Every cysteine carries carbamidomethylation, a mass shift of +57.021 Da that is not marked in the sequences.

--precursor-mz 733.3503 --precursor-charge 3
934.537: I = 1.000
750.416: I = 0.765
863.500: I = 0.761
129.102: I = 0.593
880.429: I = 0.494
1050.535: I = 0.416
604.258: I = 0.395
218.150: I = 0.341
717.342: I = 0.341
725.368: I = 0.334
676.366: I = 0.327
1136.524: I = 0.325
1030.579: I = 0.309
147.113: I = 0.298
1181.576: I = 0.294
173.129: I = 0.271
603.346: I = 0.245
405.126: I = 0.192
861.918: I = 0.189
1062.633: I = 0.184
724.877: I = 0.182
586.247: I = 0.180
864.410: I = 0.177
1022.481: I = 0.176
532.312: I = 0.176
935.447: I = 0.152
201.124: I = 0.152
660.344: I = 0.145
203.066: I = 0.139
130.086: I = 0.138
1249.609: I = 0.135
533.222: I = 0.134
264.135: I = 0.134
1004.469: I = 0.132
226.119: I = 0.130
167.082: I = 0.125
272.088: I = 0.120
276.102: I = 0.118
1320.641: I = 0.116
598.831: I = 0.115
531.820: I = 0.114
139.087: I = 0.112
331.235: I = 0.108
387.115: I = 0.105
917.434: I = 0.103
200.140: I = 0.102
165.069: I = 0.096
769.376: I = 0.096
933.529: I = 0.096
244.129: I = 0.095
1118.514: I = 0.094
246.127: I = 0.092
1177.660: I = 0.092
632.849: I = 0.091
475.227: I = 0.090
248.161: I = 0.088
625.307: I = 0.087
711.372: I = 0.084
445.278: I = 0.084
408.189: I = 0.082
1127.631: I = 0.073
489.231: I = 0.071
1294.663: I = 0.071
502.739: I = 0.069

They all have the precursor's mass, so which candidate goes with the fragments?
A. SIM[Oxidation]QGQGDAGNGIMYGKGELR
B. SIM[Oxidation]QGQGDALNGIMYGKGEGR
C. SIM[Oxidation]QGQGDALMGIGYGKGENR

C, sequence SIM[Oxidation]QGQGDALMGIGYGKGENR.

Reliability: very high, 99%
Explained peaks: a2 173.129 | b2 201.124 | y4 475.227 | y6 660.344 | y15++ 769.376 | y17++ 861.918 | y8 880.429 | y18-NH3++ 917.434 | y10 1050.535 | y11 1181.576 | y12 1294.663